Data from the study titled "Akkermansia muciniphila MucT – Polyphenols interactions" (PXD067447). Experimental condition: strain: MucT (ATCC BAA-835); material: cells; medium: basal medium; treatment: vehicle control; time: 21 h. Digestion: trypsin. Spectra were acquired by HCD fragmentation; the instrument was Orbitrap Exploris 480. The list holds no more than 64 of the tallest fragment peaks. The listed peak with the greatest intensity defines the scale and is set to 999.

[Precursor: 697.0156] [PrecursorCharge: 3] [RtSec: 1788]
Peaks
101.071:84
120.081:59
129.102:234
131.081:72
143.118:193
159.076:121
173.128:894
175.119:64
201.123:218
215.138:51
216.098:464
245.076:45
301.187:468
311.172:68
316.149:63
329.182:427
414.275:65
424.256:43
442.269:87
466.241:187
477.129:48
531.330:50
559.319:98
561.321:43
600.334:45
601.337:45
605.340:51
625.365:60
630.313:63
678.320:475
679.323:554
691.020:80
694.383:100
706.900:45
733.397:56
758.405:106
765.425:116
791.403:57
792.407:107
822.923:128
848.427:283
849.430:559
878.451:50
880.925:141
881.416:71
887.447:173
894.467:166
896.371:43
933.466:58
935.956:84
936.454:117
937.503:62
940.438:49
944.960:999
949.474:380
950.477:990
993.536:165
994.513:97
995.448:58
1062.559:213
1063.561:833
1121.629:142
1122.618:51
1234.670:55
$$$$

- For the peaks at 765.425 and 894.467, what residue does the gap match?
  gap=129.042; residue=glutamate (E); residue mass=129.043

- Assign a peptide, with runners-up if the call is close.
  TVDEECYKKVEAYLDRK (confidence 0.99)

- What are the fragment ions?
  531.33  y4
694.38  y5
765.43  y6
894.47  y7
993.54  y8
1121.63  y9
561.32  y9++
625.37  y10++
706.90  y11++
758.41  y12++
822.92  y13++
887.45  y14++
944.96  y15++
630.31  y15+++
201.12  b2
316.15  b3
129.10  y1-H2O
935.96  y15-H2O++
936.45  y15-NH3++
173.13  a2
477.13  internal DEEC